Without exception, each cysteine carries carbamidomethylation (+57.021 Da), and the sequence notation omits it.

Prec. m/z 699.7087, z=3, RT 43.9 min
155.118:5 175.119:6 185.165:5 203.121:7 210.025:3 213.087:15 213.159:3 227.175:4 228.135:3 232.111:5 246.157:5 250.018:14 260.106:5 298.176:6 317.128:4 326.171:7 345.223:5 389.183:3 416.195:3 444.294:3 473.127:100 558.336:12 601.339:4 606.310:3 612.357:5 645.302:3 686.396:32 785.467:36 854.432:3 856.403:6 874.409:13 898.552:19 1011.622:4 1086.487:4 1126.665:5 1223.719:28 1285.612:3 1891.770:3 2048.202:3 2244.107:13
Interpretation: CVGVTAGASAPDILVQNVVAR, firm
Elemental formula: C89H153N27O29S
Explained intensity: 59%
Backbone bonds with an ion: 15 of 20
Measured neutral mass: 2096.104 Da
Annotated peaks:
m/z 175.119: y1
m/z 246.157: y2
m/z 345.223: y3
m/z 444.294: y4
m/z 558.336: y5
m/z 686.396: y6
m/z 785.467: y7
m/z 898.552: y8
m/z 1011.622: y9
m/z 1126.665: y10
m/z 1223.719: y11
m/z 612.357: y11^2
m/z 260.106: b2
m/z 317.128: b3
m/z 416.195: b4
m/z 645.302: b7
m/z 874.409: b10
m/z 1086.487: b12
m/z 856.403: b10-H2O
m/z 232.111: a2
m/z 185.165: internal-LV-CO
m/z 213.087: internal-PD
m/z 213.159: internal-LV
m/z 227.175: internal-IL
m/z 228.135: internal-VQ
m/z 326.171: internal-PDI

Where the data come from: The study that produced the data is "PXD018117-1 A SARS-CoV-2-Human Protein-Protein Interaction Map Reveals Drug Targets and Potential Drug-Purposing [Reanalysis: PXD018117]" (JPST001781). enzyme=trypsin. The mass spectrometer was Q Exactive Plus.